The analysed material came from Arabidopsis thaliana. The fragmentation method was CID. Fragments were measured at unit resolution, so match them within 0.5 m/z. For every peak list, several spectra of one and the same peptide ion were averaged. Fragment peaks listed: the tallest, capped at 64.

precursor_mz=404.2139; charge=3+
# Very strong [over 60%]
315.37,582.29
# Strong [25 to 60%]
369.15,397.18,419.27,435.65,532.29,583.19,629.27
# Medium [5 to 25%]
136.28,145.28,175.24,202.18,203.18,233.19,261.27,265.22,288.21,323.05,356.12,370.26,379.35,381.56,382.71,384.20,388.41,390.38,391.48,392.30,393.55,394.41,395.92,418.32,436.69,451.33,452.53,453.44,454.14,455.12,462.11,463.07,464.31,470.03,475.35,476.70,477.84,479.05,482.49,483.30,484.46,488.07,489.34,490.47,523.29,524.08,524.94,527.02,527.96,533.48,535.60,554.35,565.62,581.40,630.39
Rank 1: [iTRAQ8plex]-GGYPYHGR (near certain, 99%)
Modifications: an iTRAQ 8-plex tag on the N-terminus
Calculated monoisotopic mass: 1209.6198 Da
Share of listed intensity explained: 43%
Taxon: Arabidopsis thaliana
Order not shown by the fragments: G1-G2, H6-G7
Annotation:
- y1, 175.24
- y3, 369.15
- y4, 532.29
- y5, 629.27
- y5(2+), 315.37
- y6(2+), 397.18
- b2, 419.27
- b3, 582.29
- a3, 554.35
- b3 13C, 583.19
- y5 13C, 630.39